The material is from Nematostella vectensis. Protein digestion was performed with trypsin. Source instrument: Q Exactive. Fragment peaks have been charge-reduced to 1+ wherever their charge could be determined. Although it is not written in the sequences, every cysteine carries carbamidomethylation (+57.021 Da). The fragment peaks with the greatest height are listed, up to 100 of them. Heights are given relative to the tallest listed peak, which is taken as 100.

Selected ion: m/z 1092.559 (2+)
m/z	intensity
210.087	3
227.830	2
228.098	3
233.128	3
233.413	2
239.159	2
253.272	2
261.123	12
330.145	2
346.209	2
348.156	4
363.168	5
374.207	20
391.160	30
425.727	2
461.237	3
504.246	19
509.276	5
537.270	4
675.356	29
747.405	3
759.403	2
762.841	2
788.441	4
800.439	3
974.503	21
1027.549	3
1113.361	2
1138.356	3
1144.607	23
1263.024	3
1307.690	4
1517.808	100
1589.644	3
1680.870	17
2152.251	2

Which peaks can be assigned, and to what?
  675.356 y6
  788.441 y7
  974.503 y9
  1144.607 y11
  1517.808 y14
  759.403 y14^2+
  1680.870 y15
  1027.549 y18^2+
  228.098 b2
  391.160 b3
  504.246 b4
  210.087 b2-H2O
  363.168 a3
  233.128 int(PY-CO)
  261.123 int(PY)
  374.207 int(PYL)
  537.270 int(PYLY)
  747.405 int(PYLYPL)

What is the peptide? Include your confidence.
[Carbamyl]-SPYLYPLYGLGEIPQGFAR
Probability correct: 90%
Not ruled out: n/a

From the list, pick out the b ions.
b2, b3 and b4.